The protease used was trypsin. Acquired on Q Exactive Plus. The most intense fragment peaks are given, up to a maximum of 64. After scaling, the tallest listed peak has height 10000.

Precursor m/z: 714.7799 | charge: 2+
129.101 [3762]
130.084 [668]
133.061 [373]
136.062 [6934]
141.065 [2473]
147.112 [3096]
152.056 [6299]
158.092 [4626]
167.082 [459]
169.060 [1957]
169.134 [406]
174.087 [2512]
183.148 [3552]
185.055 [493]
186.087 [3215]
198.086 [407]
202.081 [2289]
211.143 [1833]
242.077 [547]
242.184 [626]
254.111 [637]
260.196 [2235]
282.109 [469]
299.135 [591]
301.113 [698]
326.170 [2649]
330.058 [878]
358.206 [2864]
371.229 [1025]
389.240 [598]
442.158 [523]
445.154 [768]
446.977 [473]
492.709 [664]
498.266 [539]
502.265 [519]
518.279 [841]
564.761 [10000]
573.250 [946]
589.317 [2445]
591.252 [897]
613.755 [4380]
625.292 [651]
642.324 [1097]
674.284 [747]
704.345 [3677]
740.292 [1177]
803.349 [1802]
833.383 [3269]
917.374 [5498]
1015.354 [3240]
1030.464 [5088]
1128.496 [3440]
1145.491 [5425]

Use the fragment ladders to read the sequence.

Precursor at m/z 714.7799 and 2+, hence neutral mass 1427.545 Da.

Starting from water plus a proton (19.018), the y series reads from the C-terminus:
y1 147.112: +128.094 = K
y2 260.196: +113.084 = L/I
y3 389.240: +129.044 = E
y4 518.279: +129.039 = E
y5 589.317: +71.038 = A
y6 704.345: +115.028 = D
y7 833.383: +129.038 = E
Beyond the last y ion, up to the whole peptide (MH+): 595.17 = a stretch of undetermined residues

Start at 1.007 (a proton) and follow the b series from the N-terminus:
b2 186.087: +185.080 = a gap, perhaps A + N, or G + Q
b3 301.113: +115.026 = D

b 301.113 plus y 833.383 differs from the neutral mass plus two protons by 295.06 = a stretch of undetermined residues

These singly charged ions give only part of the sequence: <185.080>D<295.06>EDAEELK. Mass does not tell L from I, so L stands for either.

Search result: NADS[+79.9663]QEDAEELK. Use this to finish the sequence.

185.080: NA, 185.080 by calculation
295.06: S[+79.9663]Q, 295.057 by calculation
Peptide mass: 1427.545 Da (calculated).

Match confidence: 0.99
Assigned peaks: 129.101: y1-H2O | 147.112: y1 | 158.092: a2 | 169.060: b2-NH3 | 186.087: b2 | 242.184: y2-H2O | 260.196: y2 | 301.113: b3 | 371.229: y3-H2O | 389.240: y3 | 445.154: internal EDAE | 518.279: y4 | 573.250: y10-H3PO4++ | 589.317: y5 | 704.345: y6 | 833.383: y7 | 1030.464: y9-H3PO4 | 1145.491: y10-H3PO4